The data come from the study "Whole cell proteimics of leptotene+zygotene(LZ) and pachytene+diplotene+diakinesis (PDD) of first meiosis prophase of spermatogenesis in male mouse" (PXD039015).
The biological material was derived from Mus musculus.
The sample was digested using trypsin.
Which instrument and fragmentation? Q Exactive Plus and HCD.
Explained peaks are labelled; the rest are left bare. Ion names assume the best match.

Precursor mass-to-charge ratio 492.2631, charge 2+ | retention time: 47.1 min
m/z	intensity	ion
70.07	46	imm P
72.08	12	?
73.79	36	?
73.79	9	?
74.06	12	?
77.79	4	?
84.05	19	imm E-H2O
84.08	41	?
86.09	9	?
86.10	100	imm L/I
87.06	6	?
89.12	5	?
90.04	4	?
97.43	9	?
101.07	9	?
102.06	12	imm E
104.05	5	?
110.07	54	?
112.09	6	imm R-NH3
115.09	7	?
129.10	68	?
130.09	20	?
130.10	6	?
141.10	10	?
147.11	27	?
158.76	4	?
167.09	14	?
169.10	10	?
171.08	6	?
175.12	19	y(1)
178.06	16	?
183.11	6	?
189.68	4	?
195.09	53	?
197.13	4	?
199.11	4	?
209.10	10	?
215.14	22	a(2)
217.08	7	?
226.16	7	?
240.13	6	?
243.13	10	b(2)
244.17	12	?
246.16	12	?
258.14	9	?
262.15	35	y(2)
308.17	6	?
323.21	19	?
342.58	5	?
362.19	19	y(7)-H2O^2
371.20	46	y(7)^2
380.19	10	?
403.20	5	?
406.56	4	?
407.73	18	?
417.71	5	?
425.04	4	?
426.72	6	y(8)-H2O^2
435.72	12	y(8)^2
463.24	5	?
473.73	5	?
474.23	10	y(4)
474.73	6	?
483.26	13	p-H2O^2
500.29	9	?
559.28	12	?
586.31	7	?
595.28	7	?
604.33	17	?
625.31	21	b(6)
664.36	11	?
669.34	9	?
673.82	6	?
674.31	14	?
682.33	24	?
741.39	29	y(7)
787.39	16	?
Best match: LEGLPDPSR (prob. 0.60); LEHLTENK (prob. 0.10); something unlisted (prob. 0.30)
Another sequence also explains some of the peaks.
Measured neutral mass: 982.512 Da